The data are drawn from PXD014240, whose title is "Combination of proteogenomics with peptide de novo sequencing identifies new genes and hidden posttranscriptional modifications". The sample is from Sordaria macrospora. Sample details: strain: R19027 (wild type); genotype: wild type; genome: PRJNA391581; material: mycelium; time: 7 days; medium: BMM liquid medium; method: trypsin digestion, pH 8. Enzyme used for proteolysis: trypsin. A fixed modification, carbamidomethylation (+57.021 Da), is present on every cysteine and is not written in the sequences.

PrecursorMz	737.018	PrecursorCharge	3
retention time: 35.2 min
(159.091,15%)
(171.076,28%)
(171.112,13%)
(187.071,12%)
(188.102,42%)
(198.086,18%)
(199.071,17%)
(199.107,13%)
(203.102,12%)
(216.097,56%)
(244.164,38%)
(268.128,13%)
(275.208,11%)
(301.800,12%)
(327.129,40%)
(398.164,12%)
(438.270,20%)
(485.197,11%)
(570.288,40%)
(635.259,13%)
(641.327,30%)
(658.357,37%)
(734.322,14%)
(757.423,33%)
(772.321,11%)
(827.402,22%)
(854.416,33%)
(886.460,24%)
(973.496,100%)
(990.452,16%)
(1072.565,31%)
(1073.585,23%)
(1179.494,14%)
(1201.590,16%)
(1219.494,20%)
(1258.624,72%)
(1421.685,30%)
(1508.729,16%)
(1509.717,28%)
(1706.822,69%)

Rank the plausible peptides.
NTEGTPTSYGEVSEVGYYKK
Probability correct: 0.99

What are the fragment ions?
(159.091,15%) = n/a
(171.076,28%) = n/a
(171.112,13%) = internal-TP-CO
(187.071,12%) = internal-EG
(188.102,42%) = a2
(198.086,18%) = b2-H2O
(199.071,17%) = b2-NH3
(199.107,13%) = internal-TP
(203.102,12%) = n/a
(216.097,56%) = b2
(244.164,38%) = n/a
(268.128,13%) = n/a
(275.208,11%) = y2
(301.800,12%) = n/a
(327.129,40%) = b3-H2O
(398.164,12%) = n/a
(438.270,20%) = y3
(485.197,11%) = b5-H2O
(570.288,40%) = n/a
(635.259,13%) = n/a
(641.327,30%) = y5-NH3
(658.357,37%) = y5
(734.322,14%) = n/a
(757.423,33%) = y6
(772.321,11%) = n/a
(827.402,22%) = n/a
(854.416,33%) = n/a
(886.460,24%) = y7
(973.496,100%) = y8
(990.452,16%) = n/a
(1072.565,31%) = y9
(1073.585,23%) = n/a
(1179.494,14%) = n/a
(1201.590,16%) = n/a
(1219.494,20%) = n/a
(1258.624,72%) = y11
(1421.685,30%) = y12
(1508.729,16%) = y13
(1509.717,28%) = n/a
(1706.822,69%) = y15

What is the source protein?
Phosphoacetylglucosamine mutase (SMACR_05188, A0A8S8ZSI7), residues 177 to 196.

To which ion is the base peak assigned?
m/z 973.496 = y8; the last 8 residues (SEVGYYKK), charge 1+.

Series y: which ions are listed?
y2, y3, y5, y6, y7, y8, y9, y11, y12, y13 and y15.

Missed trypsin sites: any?
1 left uncut: after K19.